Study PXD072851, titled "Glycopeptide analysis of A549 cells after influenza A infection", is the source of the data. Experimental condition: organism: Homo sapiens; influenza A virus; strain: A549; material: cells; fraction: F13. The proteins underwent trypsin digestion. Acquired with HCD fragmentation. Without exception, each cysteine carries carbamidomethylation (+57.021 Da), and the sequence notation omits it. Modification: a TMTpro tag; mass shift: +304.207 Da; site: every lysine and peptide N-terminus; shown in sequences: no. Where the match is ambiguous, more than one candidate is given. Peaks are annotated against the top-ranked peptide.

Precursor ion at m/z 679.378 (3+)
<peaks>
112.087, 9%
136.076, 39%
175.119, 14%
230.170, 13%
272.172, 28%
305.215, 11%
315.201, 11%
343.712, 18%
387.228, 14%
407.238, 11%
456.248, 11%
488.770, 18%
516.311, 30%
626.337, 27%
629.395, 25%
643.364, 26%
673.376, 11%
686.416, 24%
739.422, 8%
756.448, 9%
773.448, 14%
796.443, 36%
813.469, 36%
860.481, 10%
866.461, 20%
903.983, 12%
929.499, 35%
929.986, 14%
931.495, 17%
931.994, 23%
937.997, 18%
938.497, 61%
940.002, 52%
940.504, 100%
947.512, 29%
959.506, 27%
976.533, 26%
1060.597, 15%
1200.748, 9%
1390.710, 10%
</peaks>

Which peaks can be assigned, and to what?
136.076 immonium Y; 796.443 y8-NH3; 813.469 y8; 929.499 b8-H2O; 516.311 b3; 947.512 b8; 272.172 y2; 626.337 y6-NH3; 959.506 y9-NH3; 643.364 y6; 976.533 y9; 629.395 b4; 686.416 b5; 488.770 y9^2+; 1060.597 b9; 175.119 y1; 773.448 b6; 673.376 precursor-H2O^3+; 305.215 whole tag; 407.238 y8^2+; 1390.710 y14-NH3; 860.481 b7; 112.087 immonium R-NH3; 756.448 y7; 739.422 y7-NH3

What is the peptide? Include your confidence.
PGGLGSSSLYGLGASRPR (0.99)

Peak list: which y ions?
y1, y2, y6, y7, y8 and y9.